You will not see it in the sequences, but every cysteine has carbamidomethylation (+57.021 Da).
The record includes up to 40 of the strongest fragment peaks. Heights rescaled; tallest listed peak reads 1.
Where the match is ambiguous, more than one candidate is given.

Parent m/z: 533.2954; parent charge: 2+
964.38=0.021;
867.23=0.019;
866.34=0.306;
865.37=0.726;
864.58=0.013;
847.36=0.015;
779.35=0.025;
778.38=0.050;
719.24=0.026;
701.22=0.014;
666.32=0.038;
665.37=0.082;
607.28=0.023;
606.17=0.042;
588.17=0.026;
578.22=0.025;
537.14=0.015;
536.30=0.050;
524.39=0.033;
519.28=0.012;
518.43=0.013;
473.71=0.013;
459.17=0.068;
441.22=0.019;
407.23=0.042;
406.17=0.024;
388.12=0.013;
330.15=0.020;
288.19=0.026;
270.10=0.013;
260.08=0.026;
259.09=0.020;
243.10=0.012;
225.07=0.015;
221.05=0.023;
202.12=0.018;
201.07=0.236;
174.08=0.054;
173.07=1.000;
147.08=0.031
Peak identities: 147.08 y1, 173.07 a2, 201.07 b2, 270.10 b3-H2O, 288.19 b3, 407.23 y3, 524.39 prec-H2O^2, 536.30 y4, 537.14 y4 13C, 665.37 y5, 666.32 y5 13C, 865.37 y7, 866.34 y7 13C, 964.38 y8
Hits:
1) TVSLEEFLK [high]
Mods: none
Chemical formula: C49H80N10O16
Theoretical neutral mass: 1064.5754 Da
Error: +0.8 ppm
Explained intensity: 81%
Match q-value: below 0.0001
Source protein: Uncharacterized protein (HMPREF0389_01339, D6GTA1)
Protein positions: 154-162
Species: Filifactor alocis
Order not shown by the fragments: F7-L8

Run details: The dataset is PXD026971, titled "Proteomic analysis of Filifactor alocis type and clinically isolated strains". Derived from Filifactor alocis. Experimental condition: material: cells; medium: fastidious anaerobe agar; time: 3 days; extract: tryptic digest (PreOmics iST). Enzyme: trypsin. Instrument used: Orbitrap Fusion. Fragmentation used: HCD. Fragments were measured at unit resolution, so match them within 0.5 m/z.